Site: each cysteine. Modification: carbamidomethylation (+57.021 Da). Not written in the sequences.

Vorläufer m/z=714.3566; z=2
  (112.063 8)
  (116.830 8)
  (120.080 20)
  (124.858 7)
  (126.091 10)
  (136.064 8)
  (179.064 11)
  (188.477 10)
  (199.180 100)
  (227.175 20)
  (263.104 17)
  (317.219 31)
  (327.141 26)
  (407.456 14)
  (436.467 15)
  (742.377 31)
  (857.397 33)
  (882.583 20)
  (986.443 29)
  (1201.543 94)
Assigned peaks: y2+ = 317.219, y5+ = 742.377, y6+ = 857.397, y7+ = 986.443, y9+ = 1201.543, b2+ = 227.175, a2+ = 199.180, internal FD = 263.104, immonium F = 120.080, immonium K(ac)-NH3 = 126.091
Sequence: ILSQEDYFDK[Acetyl]K
Confidence: 0.75
Not ruled out: ILSQEDYFDKK[Acetyl] [0.15]
Neutral mass: 1426.699 Da

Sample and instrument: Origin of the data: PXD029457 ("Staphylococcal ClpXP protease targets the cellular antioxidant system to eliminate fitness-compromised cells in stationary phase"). Organism: Staphylococcus aureus. The proteins had been digested by trypsin. Which instrument? Orbitrap Fusion Lumos.